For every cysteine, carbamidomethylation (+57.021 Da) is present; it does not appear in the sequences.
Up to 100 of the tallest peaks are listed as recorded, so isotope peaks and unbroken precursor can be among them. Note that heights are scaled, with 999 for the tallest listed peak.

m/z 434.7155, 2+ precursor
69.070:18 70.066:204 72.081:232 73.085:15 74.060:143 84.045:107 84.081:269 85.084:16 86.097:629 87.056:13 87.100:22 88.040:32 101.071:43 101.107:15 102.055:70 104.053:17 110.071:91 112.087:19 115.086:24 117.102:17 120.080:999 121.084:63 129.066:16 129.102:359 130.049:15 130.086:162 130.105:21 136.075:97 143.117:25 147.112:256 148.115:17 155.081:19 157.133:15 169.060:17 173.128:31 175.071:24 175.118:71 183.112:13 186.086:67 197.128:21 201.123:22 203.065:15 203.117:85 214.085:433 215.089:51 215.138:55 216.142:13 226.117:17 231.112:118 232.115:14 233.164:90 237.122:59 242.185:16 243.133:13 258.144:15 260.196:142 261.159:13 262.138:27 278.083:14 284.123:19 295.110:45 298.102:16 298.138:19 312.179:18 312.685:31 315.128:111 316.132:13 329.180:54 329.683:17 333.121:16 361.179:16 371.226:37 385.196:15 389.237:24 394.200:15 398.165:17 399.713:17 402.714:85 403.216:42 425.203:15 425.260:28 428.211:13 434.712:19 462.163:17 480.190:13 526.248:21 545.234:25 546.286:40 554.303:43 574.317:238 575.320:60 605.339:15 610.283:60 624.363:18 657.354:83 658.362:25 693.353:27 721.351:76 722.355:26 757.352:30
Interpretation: FM[+15.9949]GQELK
P(correct): 0.99
Mods: oxidation on M2
Precursor error: +0.5 ppm
Cleavages seen: 5 of 6
Protein's organism: Sparus aurata
Precursor neutral mass: 867.416 Da
Interpreted peaks: [(84.045, "immonium E-H2O"), (84.081, "immonium K-NH3"), (85.084, "immonium K-NH3 13C"), (86.097, "immonium L/I"), (87.100, "immonium L/I 13C"), (101.071, "immonium Q"), (101.107, "immonium K"), (102.055, "immonium E"), (104.053, "immonium M"), (120.080, "immonium F"), (121.084, "immonium F 13C"), (129.102, "y1-H2O"), (130.086, "y1-NH3"), (130.105, "y1-H2O 13C"), (147.112, "y1"), (148.115, "y1 13C"), (231.112, "b2-CH4SO"), (232.115, "b2-CH4SO 13C"), (242.185, "y2-H2O"), (260.196, "y2"), (295.110, "b2"), (315.128, "internal GQE"), (316.132, "internal GQE 13C"), (329.180, "y6-CH4SO++"), (329.683, "y6-CH4SO++ 13C"), (333.121, "internal M[+15.9949]GQ"), (361.179, "y6++"), (371.226, "y3-H2O"), (389.237, "y3"), (402.714, "precursor-CH4SO++"), (403.216, "precursor-CH4SO++ 13C"), (428.211, "internal GQEL"), (434.712, "precursor++"), (462.163, "internal M[+15.9949]GQE"), (480.190, "b4"), (545.234, "b5-CH4SO"), (574.317, "y5"), (575.320, "y5 13C"), (657.354, "y6-CH4SO"), (658.362, "y6-CH4SO 13C"), (721.351, "y6"), (722.355, "y6 13C")]

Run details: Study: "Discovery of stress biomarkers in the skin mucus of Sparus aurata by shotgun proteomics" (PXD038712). Organism of origin: Sparus aurata. Sample details: material: skin mucus; treatment: hypoxia. Cleaved with trypsin. These spectra were measured on Q Exactive.